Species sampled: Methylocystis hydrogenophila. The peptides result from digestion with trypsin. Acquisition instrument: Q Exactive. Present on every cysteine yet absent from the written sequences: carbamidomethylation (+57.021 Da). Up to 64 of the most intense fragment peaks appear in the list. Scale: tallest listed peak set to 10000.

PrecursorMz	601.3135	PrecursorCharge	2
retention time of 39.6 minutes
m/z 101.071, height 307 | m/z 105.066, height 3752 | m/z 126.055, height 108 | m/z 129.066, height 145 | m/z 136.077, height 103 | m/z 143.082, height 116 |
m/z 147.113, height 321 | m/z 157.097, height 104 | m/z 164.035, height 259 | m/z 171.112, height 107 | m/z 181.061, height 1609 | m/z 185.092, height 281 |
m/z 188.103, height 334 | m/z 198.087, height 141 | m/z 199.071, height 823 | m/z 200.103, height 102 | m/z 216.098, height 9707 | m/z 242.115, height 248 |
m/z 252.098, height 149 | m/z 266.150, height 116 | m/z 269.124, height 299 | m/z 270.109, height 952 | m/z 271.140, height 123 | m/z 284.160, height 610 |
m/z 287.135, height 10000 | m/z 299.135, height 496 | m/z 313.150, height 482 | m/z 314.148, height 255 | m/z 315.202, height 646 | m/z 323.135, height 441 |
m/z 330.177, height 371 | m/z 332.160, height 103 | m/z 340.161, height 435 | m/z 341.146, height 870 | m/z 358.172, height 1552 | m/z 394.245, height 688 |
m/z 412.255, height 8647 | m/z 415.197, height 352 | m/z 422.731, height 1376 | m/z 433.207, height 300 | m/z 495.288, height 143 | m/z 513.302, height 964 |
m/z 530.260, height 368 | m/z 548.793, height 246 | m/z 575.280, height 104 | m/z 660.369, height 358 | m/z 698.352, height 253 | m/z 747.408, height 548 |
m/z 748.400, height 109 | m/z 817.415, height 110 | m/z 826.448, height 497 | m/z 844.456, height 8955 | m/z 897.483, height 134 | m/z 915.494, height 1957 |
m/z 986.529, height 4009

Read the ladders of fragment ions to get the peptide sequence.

Charge 2+ and m/z 601.3135 put the neutral mass of the precursor at 1200.612 Da.

With water plus a proton (19.018) as the starting point, the y ladder from the C-terminus reads:
y1 147.113: +128.095 = K
y3 315.202: +168.089 = a gap that may be A + P (this step gives no order)
y4 412.255: +97.053 = P
y5 513.302: +101.047 = T
y6 660.369: +147.067 = F
y7 747.408: +87.039 = S
y8 844.456: +97.048 = P
y9 915.494: +71.038 = A
y10 986.529: +71.035 = A
Mass difference, last y ion to MH+: 215.09 = a gap that may be N + T, or Q + S (this step gives no order)

b fragments, read from the N-terminus, starting with one proton (1.007):
b2 216.098: +215.091 = a gap that may be N + T, or Q + S (this step gives no order)
b3 287.135: +71.037 = A
b4 358.172: +71.037 = A

These steps get as far as [215.091 Da]AAPSFTP[168.089 Da]K, leaving the gaps open.

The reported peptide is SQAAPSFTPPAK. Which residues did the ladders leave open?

- SQ: calculated 215.091, observed 215.091
- PA: calculated 168.090, observed 168.089
Total: 1200.614 Da calculated, 1200.612 Da from the precursor.

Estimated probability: 99%
Marked peaks: b3+ 287.135; b2+ 216.098; y8+ 844.456; y4+ 412.255; y10+ 986.529; y9+ 915.494; b4+ 358.172; y8++ 422.731; y5+ 513.302; b3-NH3+ 270.109; b4-NH3+ 341.146; b2-NH3+ 199.071; y4-H2O+ 394.245; y3+ 315.202; y7+ 747.408; y8-H2O+ 826.448; b4-H2O+ 340.161; a4+ 330.177; PSFTP internal 530.260; y6+ 660.369; a2+ 188.103; y1+ 147.113; Q immonium 101.071; PSFT internal 433.207; b3-H2O+ 269.124; PS internal 185.092; PSF-H2O internal 314.148; y11-H2O++ 548.793; y5-H2O+ 495.288; b2-H2O+ 198.087; y9-H2O+ 897.483; QAA internal 271.140; AA internal 143.082; PPA internal 266.150; PS-CO internal 157.097; PSF internal 332.160; QA internal 200.103